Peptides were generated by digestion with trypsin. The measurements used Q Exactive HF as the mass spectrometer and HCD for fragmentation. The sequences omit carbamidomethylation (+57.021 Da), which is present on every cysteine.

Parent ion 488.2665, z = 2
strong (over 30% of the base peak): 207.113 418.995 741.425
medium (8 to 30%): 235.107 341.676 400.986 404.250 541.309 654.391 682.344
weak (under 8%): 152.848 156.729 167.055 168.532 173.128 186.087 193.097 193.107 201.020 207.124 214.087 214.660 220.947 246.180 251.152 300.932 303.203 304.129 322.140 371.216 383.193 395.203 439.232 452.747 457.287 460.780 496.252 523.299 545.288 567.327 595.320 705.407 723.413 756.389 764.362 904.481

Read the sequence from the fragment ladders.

The 2+ precursor ion, m/z 488.2665, has neutral mass 974.518 Da.

Start at 19.018 (water plus a proton) and follow the y series from the C-terminus:
y2 246.180: +227.162 = perhaps K + V (order unknown)
y3 303.203: +57.023 = G
y4 404.250: +101.047 = T
y5 541.309: +137.059 = H
y6 654.391: +113.082 = L/I
y7 741.425: +87.034 = S
y8 904.481: +163.056 = Y
Subtracting the last y ion from MH+: 71.04 = A

The b ions, taken from the N-terminus, build up from a proton (1.007):
b2 235.107: +234.100 = perhaps A + Y, or F + S, or H + P (order unknown)
b3 322.140: +87.033 = S

Reading, N- to C-terminus: AYSLHTG<gap 227.162> (unresolved stretches are given as masses). Leu and Ile weigh the same, so both are written L.

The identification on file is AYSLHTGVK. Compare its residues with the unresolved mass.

227.162: VK, 227.163 by calculation
Its calculated mass is 974.519 Da, and the precursor gives 974.518.

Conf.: very strong
Peak annotations: 207.113 [a2+]; 235.107 [b2+]; 246.180 [y2+]; 251.152 [int LH]; 303.203 [y3+]; 304.129 [b3-H2O+]; 322.140 [b3+]; 371.216 [y7++]; 395.203 [int HTGV]; 404.250 [y4+]; 439.232 [int SLHT]; 452.747 [y8++]; 523.299 [y5-H2O+]; 541.309 [y5+]; 654.391 [y6+]; 723.413 [y7-H2O+]; 741.425 [y7+]; 904.481 [y8+]